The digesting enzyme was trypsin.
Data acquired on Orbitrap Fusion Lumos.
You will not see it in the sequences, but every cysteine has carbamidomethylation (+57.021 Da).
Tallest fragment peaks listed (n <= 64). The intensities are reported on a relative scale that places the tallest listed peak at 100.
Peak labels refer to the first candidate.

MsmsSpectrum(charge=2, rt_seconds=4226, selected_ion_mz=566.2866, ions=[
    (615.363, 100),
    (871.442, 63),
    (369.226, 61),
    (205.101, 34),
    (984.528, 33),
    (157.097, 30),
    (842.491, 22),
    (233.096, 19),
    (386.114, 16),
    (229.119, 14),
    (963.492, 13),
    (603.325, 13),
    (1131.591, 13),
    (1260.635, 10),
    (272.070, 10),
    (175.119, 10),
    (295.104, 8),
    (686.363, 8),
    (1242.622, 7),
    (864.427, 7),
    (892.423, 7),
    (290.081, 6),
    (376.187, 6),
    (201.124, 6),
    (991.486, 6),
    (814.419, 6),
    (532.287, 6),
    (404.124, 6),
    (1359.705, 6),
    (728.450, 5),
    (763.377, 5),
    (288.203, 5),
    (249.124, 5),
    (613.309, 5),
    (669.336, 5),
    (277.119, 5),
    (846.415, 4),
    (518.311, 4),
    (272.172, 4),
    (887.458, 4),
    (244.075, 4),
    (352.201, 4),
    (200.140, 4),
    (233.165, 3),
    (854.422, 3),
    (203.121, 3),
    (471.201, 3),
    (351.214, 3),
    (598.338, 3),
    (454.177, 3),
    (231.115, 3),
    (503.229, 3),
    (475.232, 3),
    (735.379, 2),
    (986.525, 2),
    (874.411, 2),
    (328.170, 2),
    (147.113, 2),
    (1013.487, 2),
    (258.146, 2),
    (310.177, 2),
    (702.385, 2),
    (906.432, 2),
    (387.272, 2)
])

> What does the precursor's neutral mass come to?
1130.559 Da. Working: subtract the proton mass 1.00728 from the m/z, then multiply by 2.

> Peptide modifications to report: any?
None to report.

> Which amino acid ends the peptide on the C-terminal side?
R, arginine.

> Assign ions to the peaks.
{"y1": 175.12, "y2": 288.20, "y3": 387.27, "y4": 518.31, "y5": 615.36, "y6": 728.45, "y7": 842.49, "b2": 290.08, "b3": 404.12, "y5-NH3": 598.34, "b2-H2O": 272.07, "b3-H2O": 386.11, "int. PMV": 328.17}

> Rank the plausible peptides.
ECNIPMVLR (99%)